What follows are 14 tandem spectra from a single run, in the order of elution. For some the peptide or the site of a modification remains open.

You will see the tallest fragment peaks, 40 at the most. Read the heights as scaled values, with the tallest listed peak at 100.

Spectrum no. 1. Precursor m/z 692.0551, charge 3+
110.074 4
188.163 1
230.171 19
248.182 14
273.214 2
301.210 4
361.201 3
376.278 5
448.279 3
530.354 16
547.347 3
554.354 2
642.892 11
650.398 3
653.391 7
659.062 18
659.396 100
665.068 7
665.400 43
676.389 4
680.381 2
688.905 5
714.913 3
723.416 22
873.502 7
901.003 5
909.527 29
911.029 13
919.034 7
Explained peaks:
precursor-H3PO4+++ M+1	659.396
b9-H3PO4++	723.416
intact tag	230.171
precursor-H3PO4+++	659.062
y3+	530.354
y1+	376.278
b8++	688.905
b4+	676.389
b1+	301.210
y8-H3PO4++	650.398
y9-H3PO4++	714.913
b3+	547.347
b2+	448.279
a1+	273.214
Proposed peptide: [+229.1629]-AFVESQQK[+229.1629]S[+79.9663]PGK[+229.1629] selected as M+1
P(correct): 0.90
Share of listed intensity explained: 57%
From protein: Microtubule-actin cross-linking factor 1, isoforms 1/2/3/4/5 (MACF1, Q9UPN3)
Position in protein: 1359-1370

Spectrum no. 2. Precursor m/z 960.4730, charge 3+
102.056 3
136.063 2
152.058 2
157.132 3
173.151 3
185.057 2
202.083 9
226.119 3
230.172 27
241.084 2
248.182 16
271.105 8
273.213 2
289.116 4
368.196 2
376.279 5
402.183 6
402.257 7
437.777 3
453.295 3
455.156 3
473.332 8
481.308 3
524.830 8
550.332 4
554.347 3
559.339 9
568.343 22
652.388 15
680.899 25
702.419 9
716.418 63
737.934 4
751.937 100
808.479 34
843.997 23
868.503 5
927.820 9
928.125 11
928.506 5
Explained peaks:
b12++	751.937
b11++	716.418
b13++	808.479
intact tag	230.172
b10++	680.899
b14++	843.997
b7++	568.343
b9++	652.388
y2-H3PO4+	202.083
b7-H2O++	559.339
b6++	524.830
y3-H3PO4+	289.116
internal PAG	226.119
b5++	481.308
internal PAGAA	368.196
Proposed peptide: [+229.1629]-K[+229.1629]SVSTSSPAGAAIASTSGASNNSSS[+79.9663]N selected as M+1
P(correct): 0.40
Close rivals: [+229.1629]-K[+229.1629]SVSTSSPAGAAIASTSGASNNSS[+79.9663]SN selected as M+1 0.15; [+229.1629]-K[+229.1629]SVSTSSPAGAAIASTSGAS[+79.9663]NNSSSN selected as M+1 0.10; [+229.1629]-K[+229.1629]SVSTSSPAGAAIASTS[+79.9663]GASNNSSSN selected as M+1 0.05

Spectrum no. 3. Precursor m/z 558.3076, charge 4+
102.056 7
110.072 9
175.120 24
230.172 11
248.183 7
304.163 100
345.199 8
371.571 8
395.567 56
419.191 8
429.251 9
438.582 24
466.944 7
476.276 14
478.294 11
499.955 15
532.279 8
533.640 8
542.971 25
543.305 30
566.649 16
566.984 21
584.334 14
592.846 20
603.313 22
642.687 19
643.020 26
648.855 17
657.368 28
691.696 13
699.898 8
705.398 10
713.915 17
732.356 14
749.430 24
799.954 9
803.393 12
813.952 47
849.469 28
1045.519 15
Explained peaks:
y2+	304.163
b6+++	395.567
b10++	813.952
b10+++ M+1	543.305
b11++	849.469
b7++	657.368
b13+++ M+1	643.020
b10+++	542.971
y1+	175.120
b9++	749.430
b7+++	438.582
y5+	603.313
b11+++ M+1	566.984
b6++	592.846
b13+++	642.687
b8++	713.915
b7-NH3++	648.855
b11+++	566.649
y9+	1045.519
b9+++	499.955
b6-NH3++	584.334
b8+++	476.276
y6+	732.356
y7+	803.393
intact tag	230.172
b4-NH3++	478.294
b8-NH3++	705.398
y3+	419.191
b1+	345.199
y4+	532.279
imm E	102.056
Proposed peptide: [+229.1629]-DK[+229.1629]RNPDELAEALDER selected as M+1
P(correct): 0.99
Share of listed intensity explained: 90%
From protein: PDZ domain-containing protein GIPC1 (GIPC1, O14908)
Position in protein: 293-307

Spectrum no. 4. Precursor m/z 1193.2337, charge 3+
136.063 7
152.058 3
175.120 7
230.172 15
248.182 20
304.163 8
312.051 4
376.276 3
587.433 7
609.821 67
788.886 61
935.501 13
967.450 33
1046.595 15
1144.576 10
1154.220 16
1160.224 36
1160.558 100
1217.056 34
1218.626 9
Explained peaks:
precursor-H3PO4+++ M+1	1160.558
y8++	609.821
y11++	788.886
precursor-H3PO4+++	1160.224
y18++	1217.056
y14++	967.450
b6-H3PO4+	1046.595
intact tag	230.172
b6+	1144.576
y8+	1218.626
y2+	304.163
y1+	175.120
b1+	587.433
Proposed peptide: [+229.1629]-K[+229.1629]SS[+79.9663]TSDWPTDNQDGWDGK[+229.1629]QENEER selected as M+1
P(correct): 0.35
Close rivals: [+229.1629]-K[+229.1629]S[+79.9663]STSDWPTDNQDGWDGK[+229.1629]QENEER selected as M+1 0.30; [+229.1629]-K[+229.1629]SSTS[+79.9663]DWPTDNQDGWDGK[+229.1629]QENEER selected as M+1 0.15; [+229.1629]-K[+229.1629]SST[+79.9663]SDWPTDNQDGWDGK[+229.1629]QENEER selected as M+1 0.10
From protein: Histone acetyltransferase KAT6A (KAT6A, Q92794)
Position in protein: 446-469

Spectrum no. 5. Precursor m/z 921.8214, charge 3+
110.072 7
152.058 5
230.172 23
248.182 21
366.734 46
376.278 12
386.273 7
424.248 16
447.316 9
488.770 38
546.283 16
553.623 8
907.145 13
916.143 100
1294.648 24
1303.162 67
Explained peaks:
y4++	366.734
y6++	488.770
intact tag	230.172
y7++	546.283
y5++	424.248
y1+	376.278
y2+	447.316
b1+	386.273
Proposed peptide: [+229.1629]-RTIQEVLEEQSEDEDREAK[+229.1629] selected as M+1
P(correct): 0.85
Share of listed intensity explained: 40%
From protein: DNA ligase 1 (LIG1, P18858)
Position in protein: 131-149

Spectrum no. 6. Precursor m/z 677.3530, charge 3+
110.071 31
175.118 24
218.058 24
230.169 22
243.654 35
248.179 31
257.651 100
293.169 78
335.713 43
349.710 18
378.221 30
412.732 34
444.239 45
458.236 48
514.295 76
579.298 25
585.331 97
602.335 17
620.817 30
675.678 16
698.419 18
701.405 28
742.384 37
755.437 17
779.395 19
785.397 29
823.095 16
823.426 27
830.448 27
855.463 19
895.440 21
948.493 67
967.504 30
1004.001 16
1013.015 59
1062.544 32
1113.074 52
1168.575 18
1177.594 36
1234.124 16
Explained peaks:
y6++	335.713
y4++	243.654
y1+	175.118
intact tag	230.169
Proposed peptide: [+229.1629]-GPSAMQNC[+57.0215]STPLALPTR
P(correct): 0.35
Close rivals: [+229.1629]-PESGQGRLSTGISQNGGR 0.20

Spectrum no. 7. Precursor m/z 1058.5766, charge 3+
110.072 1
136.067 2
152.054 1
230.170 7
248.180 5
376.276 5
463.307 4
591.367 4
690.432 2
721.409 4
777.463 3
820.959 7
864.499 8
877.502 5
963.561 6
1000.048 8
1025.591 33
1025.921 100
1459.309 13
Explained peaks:
precursor-H3PO4+++ M+1	1025.921
precursor-H3PO4+++	1025.591
b15-H3PO4++	1000.048
y6+	864.499
intact tag	230.170
b11-H3PO4++	820.959
y7+	963.561
b12-H3PO4++	877.502
y1+	376.276
b9-H3PO4++	721.409
y3+	591.367
y2+	463.307
y5+	777.463
y4+	690.432
Proposed peptide: [+229.1629]-SRGVS[+79.9663]QEK[+229.1629]EAQISSAIVSSVQSK[+229.1629] selected as M+1
P(correct): 0.55
Close rivals: [+229.1629]-S[+79.9663]RGVSQEK[+229.1629]EAQISSAIVSSVQSK[+229.1629] selected as M+1 0.45
From protein: Splicing factor, suppressor of white-apricot homolog (SFSWAP, Q12872)
Position in protein: 905-927

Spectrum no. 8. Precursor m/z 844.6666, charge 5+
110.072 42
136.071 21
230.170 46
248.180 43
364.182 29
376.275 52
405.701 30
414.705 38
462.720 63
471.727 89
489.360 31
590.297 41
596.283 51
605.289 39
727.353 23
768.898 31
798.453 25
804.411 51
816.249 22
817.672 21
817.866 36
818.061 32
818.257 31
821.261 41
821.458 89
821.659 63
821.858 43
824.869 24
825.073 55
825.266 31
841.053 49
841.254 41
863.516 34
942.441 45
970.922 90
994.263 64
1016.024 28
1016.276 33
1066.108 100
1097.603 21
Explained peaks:
y15++	1066.108
y20+++	970.922
b7++	471.727
b7-H2O++	462.720
y1+	376.275
intact tag	230.170
b7+	942.441
imm H	110.072
b4+	590.297
b10-H3PO4++	605.289
b6++	414.705
b6-H2O++	405.701
b5++	364.182
b5+	727.353
Proposed peptide: [+229.1629]-TGSDHTNPTS[+79.9663]PLLVK[+229.1629]PSDLLEENK[+229.1629]INSSVK[+229.1629] selected as M+2
P(correct): 0.55
Close rivals: [+229.1629]-TGSDHTNPT[+79.9663]SPLLVK[+229.1629]PSDLLEENK[+229.1629]INSSVK[+229.1629] selected as M+2 0.05

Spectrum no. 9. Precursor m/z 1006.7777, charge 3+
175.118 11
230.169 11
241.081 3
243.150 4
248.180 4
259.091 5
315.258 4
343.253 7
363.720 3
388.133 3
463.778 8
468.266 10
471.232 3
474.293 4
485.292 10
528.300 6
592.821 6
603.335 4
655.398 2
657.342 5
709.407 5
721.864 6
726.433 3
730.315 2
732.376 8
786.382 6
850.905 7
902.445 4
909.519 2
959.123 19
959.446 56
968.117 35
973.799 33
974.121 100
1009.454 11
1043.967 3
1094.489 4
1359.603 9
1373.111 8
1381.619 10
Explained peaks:
y1+	175.118
y18++	1009.454
intact tag	230.169
y4+	485.292
y4-NH3+	468.266
y9++	463.778
b4+	732.376
b23-H3PO4++	1373.111
b1+	343.253
y15++	850.905
y10++	528.300
y11++	592.821
y14++	786.382
y13++	721.864
y12++	657.342
y7-NH3+	709.407
internal EE	259.091
a1+	315.258
b6-H3PO4+	902.445
b3+	603.335
y20-H3PO4++	1094.489
y4++	243.150
b2+	474.293
y19-H3PO4++	1043.967
internal EE-H2O	241.081
y7+	726.433
y7++	363.720
internal EEE	388.133
y6+	655.398
y9-NH3+	909.519
Proposed peptide: [+229.1629]-IMEETS[+79.9663]GMEEEEEEESIAAVPGRR selected as M+1
P(correct): 0.95
Share of listed intensity explained: 39%
From protein: Bromodomain adjacent to zinc finger domain protein 2A (BAZ2A, Q9UIF9)
Position in protein: 1046-1069

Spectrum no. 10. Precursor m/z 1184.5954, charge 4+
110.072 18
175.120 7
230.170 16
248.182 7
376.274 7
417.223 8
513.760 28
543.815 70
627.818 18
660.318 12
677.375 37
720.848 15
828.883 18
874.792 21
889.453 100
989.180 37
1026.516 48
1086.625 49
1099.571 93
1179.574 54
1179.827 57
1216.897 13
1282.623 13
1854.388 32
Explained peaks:
y7+	889.453
b16++	1099.571
b6++	543.815
precursor-H2O++++	1179.827
b6+	1086.625
y8+	1026.516
b23+++	989.180
y5+	677.375
y8++	513.760
b20+++	874.792
y14++	828.883
imm H	110.072
y10++	627.818
intact tag	230.170
y12++	720.848
b31+++	1282.623
y3+	417.223
y1+	175.120
Proposed peptide: [+229.1629]-TGEK[+229.1629]PN[+0.9840]GSVEPERELDLPVDLDDISEADLDHPDLFQNR selected as M+1
P(correct): 0.90
Share of listed intensity explained: 84%
From protein: Secretogranin-2 (SCG2, P13521)
Position in protein: 371-408

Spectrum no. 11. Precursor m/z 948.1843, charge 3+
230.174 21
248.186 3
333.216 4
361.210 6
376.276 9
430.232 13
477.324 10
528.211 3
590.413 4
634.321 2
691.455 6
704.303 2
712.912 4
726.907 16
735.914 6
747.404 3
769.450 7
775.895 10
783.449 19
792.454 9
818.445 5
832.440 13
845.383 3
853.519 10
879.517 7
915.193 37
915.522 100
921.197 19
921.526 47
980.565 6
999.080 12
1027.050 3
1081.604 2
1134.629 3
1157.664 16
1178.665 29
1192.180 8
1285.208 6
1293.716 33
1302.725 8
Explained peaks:
precursor-H3PO4+++ M+1	915.522
precursor-H3PO4+++	915.193
y9+	1178.665
b10-H3PO4++	783.449
y17++	1157.664
b9-H3PO4++	726.907
b2-H3PO4+	430.232
b10++	832.440
y14++	999.080
y12++	853.519
y2+	477.324
b9++	775.895
y1+	376.276
y18-H3PO4++	1192.180
y6+	879.517
y4+	691.455
b1+	361.210
y7+	980.565
a1+	333.216
y3+	590.413
b15-H3PO4++	1027.050
b5-H3PO4+	747.404
b5+	845.383
b2+	528.211
b4-H3PO4+	634.321
y8+	1081.604
Proposed peptide: [+229.1629]-MS[+79.9663]GFIYQGK[+229.1629]LPTTGMTITK[+229.1629] selected as M+1
P(correct): 0.99
Share of listed intensity explained: 67%
From protein: Rho guanine nucleotide exchange factor 7 (ARHGEF7, Q14155)
Position in protein: 517-535

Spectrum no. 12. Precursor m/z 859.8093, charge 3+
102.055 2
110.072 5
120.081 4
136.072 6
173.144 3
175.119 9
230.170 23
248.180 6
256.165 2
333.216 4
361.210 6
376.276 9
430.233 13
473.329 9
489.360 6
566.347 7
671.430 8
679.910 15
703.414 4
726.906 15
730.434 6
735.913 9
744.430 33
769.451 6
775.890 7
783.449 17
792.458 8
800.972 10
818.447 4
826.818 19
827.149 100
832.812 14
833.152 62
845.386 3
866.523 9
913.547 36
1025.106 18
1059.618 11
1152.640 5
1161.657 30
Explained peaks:
precursor-H3PO4+++ M+1	827.149
y9+	913.547
intact tag	230.170
precursor-H3PO4+++	826.818
y17++	1025.106
b10-H3PO4++	783.449
b9-H3PO4++	726.906
b2-H3PO4+	430.233
y18-H3PO4++	1059.618
y1+	175.119
y14++	866.523
b9++	775.890
b1+	361.210
y7+	703.414
a1+	333.216
imm F	120.081
b5+	845.386
Proposed peptide: [+229.1629]-MS[+79.9663]GFIYQGK[+229.1629]IPIAGTVVTR selected as M+1
P(correct): 0.90
Share of listed intensity explained: 53%
From protein: Rho guanine nucleotide exchange factor 6 (ARHGEF6, Q15052)
Position in protein: 487-505

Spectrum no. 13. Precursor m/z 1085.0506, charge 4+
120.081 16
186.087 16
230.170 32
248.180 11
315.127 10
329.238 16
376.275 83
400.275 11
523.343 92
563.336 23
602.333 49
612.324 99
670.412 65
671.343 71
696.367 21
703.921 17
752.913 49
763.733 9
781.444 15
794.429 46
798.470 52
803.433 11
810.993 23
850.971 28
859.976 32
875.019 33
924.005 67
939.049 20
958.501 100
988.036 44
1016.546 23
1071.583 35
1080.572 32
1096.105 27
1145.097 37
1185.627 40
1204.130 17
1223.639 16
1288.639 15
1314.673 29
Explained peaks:
y5+	958.501
b7++	612.324
y2+	523.343
y1+	376.275
b13++	924.005
y3+	670.412
y4+	798.470
b4+	602.333
b10++	752.913
b11-H2O++	794.429
b14++	988.036
y7+	1185.627
b17++	1145.097
y6+	1071.583
b13-H3PO4++	875.019
intact tag	230.170
b12++	859.976
b16++	1080.572
y8+	1314.673
b12-H2O++	850.971
b17-H3PO4++	1096.105
b7-H3PO4++	563.336
b15++	1016.546
b12-H3PO4++	810.993
b9++	696.367
b14-H3PO4++	939.049
b10-H3PO4++	703.921
b7+	1223.639
internal QG	186.087
imm F	120.081
b1+	329.238
y4-NH3+	781.444
b11++	803.433
b2+	400.275
internal GQE	315.127
Proposed peptide: [+229.1629]-VASDS[+79.9663]PK[+229.1629]PALTLQQGQEFSAGGQNAENLC[+57.0215]QFFK[+229.1629] selected as M+2
P(correct): 0.80
Close rivals: [+229.1629]-VASDS[+79.9663]PK[+229.1629]PALTLQQGQEFSAGGQN[+0.9840]AENLC[+57.0215]QFFK[+229.1629] selected as M+1 0.10
From protein: Cell division cycle-associated protein 2 (CDCA2, Q69YH5)
Position in protein: 722-754

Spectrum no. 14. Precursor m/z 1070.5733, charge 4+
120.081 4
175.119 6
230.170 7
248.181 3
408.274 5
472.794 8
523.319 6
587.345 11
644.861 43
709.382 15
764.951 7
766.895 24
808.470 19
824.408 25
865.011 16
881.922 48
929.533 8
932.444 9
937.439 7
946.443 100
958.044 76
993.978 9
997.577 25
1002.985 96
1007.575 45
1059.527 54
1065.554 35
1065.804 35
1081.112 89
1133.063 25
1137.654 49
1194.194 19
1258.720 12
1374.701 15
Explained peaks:
b12++	946.443
b13++	1002.985
y18++	1081.112
y16++	958.044
b14++	1059.527
y19++	1137.654
b11++	881.922
y17++	1007.575
b7++	644.861
b15++	1133.063
b10++	824.408
y9+	997.577
b9++	766.895
y20++	1194.194
y13++	808.470
y14++	865.011
b8++	709.382
y21++	1258.720
b6++	587.345
b13-H2O++	993.978
b4++	472.794
y15++	929.533
intact tag	230.170
y12++	764.951
b12-H2O++	937.439
y1+	175.119
b5++	523.319
b3++	408.274
imm F	120.081
Proposed peptide: [+229.1629]-K[+229.1629]VEETQDEDDDELIFVGEISSSK[+229.1629]PAISNILNR selected as M+1
P(correct): 0.99
Share of listed intensity explained: 90%
From protein: Zinc finger protein 280C (ZNF280C, Q8ND82)
Position in protein: 33-64

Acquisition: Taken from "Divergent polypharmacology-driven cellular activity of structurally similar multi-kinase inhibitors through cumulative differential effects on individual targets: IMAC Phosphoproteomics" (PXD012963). The specimen is from Homo sapiens. enzyme=trypsin. The instrument in this experiment was Q Exactive.